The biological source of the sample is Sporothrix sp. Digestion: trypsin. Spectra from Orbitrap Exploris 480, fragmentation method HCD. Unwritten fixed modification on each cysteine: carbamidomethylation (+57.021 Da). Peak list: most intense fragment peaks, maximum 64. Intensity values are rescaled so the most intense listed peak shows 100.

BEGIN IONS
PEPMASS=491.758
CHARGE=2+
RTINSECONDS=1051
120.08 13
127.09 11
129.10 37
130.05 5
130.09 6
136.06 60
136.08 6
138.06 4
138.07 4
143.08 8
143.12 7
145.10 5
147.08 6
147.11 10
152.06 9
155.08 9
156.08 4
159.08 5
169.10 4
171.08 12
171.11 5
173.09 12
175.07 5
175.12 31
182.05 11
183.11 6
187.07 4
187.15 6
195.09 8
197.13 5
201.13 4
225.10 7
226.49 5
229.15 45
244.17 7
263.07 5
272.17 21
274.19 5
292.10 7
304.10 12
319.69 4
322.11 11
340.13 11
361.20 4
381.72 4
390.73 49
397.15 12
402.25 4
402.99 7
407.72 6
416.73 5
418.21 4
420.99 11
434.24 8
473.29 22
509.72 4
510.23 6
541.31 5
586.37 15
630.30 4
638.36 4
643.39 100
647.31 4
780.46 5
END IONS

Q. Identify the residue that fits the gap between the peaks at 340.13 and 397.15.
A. The separation is 57.02, consistent with glycine (G) at residue mass 57.02.

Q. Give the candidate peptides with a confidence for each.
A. DSHGIAQVR (confident, 99%)

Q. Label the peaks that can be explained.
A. 643.39: y6; 390.73: y7^2; 175.12: y1; 473.29: y4; 586.37: y5; 397.15: b4; 340.13: b3; 322.11: b3-18; 434.24: y8^2; 510.23: b5; 780.46: y7; 175.07: a2; 274.19: y2; 402.25: y3